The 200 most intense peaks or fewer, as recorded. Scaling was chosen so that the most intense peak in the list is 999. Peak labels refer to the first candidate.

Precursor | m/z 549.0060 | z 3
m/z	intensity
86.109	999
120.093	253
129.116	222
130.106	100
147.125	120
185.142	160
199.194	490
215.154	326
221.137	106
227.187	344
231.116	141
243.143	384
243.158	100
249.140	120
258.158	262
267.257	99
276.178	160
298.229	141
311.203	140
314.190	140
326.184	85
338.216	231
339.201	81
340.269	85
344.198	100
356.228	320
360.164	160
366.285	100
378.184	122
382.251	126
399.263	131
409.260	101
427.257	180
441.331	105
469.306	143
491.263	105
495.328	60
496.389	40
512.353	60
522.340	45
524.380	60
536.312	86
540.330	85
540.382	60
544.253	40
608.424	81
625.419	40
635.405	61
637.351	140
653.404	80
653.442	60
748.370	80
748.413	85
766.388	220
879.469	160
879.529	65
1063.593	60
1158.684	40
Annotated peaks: 536.312 y4, 637.351 y5 +T, 766.388 y6 +E, 879.469 y7 +L, 1063.593 y9 +AL, 356.228 b3 +LLE, 469.306 b4 +L, 653.442 b6 +LA, 748.370 y6-18, 1158.684 y10-18, 338.216 b3-18, 635.405 b6-18, 625.419 a6
Likeliest peptide: LLELLALLETFIEK
P(correct): 99%
Theoretical neutral mass: 1643.9750 Da; Precursor mass error: +12.9 ppm; Observed mass: 1643.996 Da

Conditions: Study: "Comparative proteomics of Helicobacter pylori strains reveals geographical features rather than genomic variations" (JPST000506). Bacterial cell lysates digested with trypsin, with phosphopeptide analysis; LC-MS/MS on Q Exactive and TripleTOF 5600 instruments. Sample details: organism: Helicobacter pylori. Protein digestion was performed with trypsin.